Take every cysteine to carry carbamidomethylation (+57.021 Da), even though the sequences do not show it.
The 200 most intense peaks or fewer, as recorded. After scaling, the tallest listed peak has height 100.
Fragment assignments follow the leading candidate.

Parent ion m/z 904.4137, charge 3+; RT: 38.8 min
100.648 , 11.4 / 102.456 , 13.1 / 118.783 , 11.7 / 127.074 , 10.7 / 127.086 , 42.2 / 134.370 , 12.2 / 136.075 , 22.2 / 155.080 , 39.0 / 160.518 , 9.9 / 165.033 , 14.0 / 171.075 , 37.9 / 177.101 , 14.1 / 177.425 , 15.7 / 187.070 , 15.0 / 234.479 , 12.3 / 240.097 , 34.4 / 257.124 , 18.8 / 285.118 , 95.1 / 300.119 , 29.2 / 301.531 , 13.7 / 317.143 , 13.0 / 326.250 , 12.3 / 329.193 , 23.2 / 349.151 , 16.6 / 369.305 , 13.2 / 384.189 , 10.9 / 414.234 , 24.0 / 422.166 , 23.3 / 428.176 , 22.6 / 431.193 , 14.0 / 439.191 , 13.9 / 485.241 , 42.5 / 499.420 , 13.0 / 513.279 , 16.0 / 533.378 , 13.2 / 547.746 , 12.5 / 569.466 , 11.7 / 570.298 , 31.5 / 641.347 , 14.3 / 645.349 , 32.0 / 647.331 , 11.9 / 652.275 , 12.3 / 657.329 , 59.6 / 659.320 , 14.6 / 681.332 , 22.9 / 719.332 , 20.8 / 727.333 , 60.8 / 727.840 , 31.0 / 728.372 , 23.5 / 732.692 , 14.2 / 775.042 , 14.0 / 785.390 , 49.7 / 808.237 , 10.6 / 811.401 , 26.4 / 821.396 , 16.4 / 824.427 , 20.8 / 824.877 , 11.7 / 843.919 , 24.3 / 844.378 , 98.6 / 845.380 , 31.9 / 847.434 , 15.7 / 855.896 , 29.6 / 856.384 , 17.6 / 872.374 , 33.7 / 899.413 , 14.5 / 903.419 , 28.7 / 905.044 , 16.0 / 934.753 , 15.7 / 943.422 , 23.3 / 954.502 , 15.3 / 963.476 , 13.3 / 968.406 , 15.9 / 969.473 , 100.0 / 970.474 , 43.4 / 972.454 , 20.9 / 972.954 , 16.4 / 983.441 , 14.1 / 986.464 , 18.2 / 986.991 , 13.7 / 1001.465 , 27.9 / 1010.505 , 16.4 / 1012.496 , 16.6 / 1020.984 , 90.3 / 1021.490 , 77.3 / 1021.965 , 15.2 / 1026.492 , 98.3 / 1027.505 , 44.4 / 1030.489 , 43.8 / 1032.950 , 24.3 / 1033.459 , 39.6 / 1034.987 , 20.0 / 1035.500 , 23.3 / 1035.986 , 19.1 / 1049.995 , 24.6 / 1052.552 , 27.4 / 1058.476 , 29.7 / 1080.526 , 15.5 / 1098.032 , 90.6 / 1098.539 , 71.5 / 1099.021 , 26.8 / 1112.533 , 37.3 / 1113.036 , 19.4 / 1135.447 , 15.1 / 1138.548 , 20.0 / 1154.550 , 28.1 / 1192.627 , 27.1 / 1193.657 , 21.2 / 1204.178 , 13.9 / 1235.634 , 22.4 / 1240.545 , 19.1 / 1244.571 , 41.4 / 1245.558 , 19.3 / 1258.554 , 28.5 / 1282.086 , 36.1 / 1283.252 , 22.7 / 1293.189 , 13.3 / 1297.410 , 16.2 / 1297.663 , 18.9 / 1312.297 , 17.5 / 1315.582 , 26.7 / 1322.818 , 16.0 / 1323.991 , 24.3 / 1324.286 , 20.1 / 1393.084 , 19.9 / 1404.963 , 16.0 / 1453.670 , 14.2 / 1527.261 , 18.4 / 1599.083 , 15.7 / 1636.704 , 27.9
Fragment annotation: 177.10 a2, 300.12 internal-P(ox)GE, 329.19 y3, 349.15 b4, 384.19 y9-18(2+), 428.18 internal-P(ox)GEQ, 485.24 y11(2+), 513.28 y5, 570.30 y6, 657.33 y7, 727.33 y16(2+), 727.84 y16(2+) 13C, 728.37 y8, 785.39 y9, 855.90 y19(2+), 899.41 y20(2+), 969.47 y11, 970.47 y11 13C, 983.44 b11-18, 1001.47 b11, 1026.49 y12, 1032.95 y23(2+), 1033.46 y23(2+) 13C, 1154.55 y13, 1240.55 b14-18, 1245.56 y28-17(2+), 1258.55 b14, 1453.67 y16
Call: GFSGLQGPP(ox)GSP(ox)GSP(ox)GEQGPSGASGP(ox)AGPR
Estimated probability: 35%
Also possible: something unlisted (65%)
Measured neutral mass: 2710.219 Da

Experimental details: The peptides result from digestion with trypsin. Instrument | LTQ Orbitrap Velos.